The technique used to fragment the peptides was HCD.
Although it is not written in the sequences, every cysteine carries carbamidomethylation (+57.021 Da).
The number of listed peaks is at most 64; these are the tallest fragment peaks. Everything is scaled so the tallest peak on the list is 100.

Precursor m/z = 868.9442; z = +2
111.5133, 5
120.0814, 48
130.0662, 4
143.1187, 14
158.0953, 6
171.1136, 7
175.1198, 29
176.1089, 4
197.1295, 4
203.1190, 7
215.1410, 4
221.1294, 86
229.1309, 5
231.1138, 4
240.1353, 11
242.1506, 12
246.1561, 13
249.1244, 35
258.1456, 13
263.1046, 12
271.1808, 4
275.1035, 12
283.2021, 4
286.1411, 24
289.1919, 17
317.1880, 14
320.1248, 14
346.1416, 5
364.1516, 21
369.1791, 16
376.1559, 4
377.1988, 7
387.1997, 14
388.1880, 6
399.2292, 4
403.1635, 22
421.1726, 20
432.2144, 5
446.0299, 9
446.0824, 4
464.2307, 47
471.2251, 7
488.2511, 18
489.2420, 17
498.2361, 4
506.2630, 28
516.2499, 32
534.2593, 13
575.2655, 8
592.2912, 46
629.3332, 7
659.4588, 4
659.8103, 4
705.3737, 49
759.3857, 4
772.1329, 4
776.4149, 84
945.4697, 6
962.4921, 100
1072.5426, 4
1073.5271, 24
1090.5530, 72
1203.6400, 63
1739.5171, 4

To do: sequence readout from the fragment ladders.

The precursor at m/z 868.9442, charge 2+, has a neutral mass of 1735.874 Da.

We read the y series from the C-terminus, starting from water plus a proton (19.018):
y1 175.1198: +156.1020 = R
y2 246.1561: +71.0363 = A
y3 377.1988: +131.0427 = M
y4 464.2307: +87.0319 = S
y5 592.2912: +128.0605 = Q
y6 705.3737: +113.0825 = L/I
y7 776.4149: +71.0412 = A
y8 962.4921: +186.0772 = W
y9 1090.5530: +128.0609 = Q
y10 1203.6400: +113.0870 = L/I
From the last y ion to the intact peptide (MH+): 533.24 = unidentified residues

b ladder (N-terminus first), start = proton (1.007):
b2 249.1244: +248.1171 = a gap, perhaps F + T
b3 364.1516: +115.0272 = D
b4 421.1726: +57.0210 = G
b5 534.2593: +113.0867 = L/I

Partial sequence: <248.1171>DGLLQWALQSMAR. Leu and Ile weigh the same, so both are written L.

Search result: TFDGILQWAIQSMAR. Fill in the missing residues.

TF accounts for the 248.1171 gap (calc. 248.116).
The peptide's calculated mass is 1735.872 Da.

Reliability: very strong, 99%
Peak labels:
m/z 175.1198: y1+
m/z 246.1561: y2+
m/z 377.1988: y3+
m/z 464.2307: y4+
m/z 592.2912: y5+
m/z 705.3737: y6+
m/z 776.4149: y7+
m/z 962.4921: y8+
m/z 1090.5530: y9+
m/z 1203.6400: y10+
m/z 249.1244: b2+
m/z 364.1516: b3+
m/z 421.1726: b4+
m/z 534.2593: b5+
m/z 158.0953: y1-NH3+
m/z 229.1309: y2-NH3+
m/z 575.2655: y5-NH3+
m/z 759.3857: y7-NH3+
m/z 945.4697: y8-NH3+
m/z 1072.5426: y9-H2O+
m/z 1073.5271: y9-NH3+
m/z 231.1138: b2-H2O+
m/z 346.1416: b3-H2O+
m/z 403.1635: b4-H2O+
m/z 516.2499: b5-H2O+
m/z 629.3332: b6-H2O+
m/z 221.1294: a2+
m/z 506.2630: a5+
m/z 143.1187: GI-CO internal
m/z 171.1136: GI internal
m/z 242.1506: LQ internal
m/z 263.1046: FD internal
m/z 286.1411: DGI internal
m/z 320.1248: FDG internal
m/z 120.0814: F immonium